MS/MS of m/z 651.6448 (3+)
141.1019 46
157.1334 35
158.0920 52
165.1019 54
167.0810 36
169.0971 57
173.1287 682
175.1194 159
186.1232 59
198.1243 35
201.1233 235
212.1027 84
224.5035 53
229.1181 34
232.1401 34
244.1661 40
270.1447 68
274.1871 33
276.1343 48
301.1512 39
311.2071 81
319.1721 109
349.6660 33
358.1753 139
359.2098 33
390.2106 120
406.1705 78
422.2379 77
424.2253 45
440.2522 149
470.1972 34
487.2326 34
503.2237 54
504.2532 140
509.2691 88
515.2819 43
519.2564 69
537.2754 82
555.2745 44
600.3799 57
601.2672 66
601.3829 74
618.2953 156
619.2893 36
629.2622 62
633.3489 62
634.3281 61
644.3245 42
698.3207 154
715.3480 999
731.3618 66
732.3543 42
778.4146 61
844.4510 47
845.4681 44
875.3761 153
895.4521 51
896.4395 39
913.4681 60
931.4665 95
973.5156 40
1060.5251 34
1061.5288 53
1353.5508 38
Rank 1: TVLTK(cam)DESFC(cam)PNNASGR (moderate, 65%)
Peaks accounted for:
- y_1-NH3, 158.09
- a_2, 173.13
- y_1, 175.12
- b_2, 201.12
- internal PN, 212.10
- y_2, 232.14
- internal K(cam)D, 301.15
- y_3, 319.17
- y_7-NH3++, 349.67
- y_7++, 358.18
- y_4, 390.21
- y_5-NH3, 487.23
- y_5, 504.25
- internal LTK(cam)D, 515.28
- b_5, 600.38
- y_6-NH3, 601.27
- y_6, 618.30
- y_7-NH3, 698.32
- y_7, 715.35
- b_7, 844.45
- y_8, 875.38
- b_8-H2O, 913.47
- b_8, 931.47
- b_9-H2O, 1060.53
- b_9-NH3, 1061.53
- y_12, 1353.55

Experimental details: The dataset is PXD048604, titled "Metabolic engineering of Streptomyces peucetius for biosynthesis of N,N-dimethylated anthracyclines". Sample from Streptomyces peucetius subsp. caesius. The digestion used trypsin. The measurements used Q Exactive HF as the mass spectrometer and HCD for fragmentation.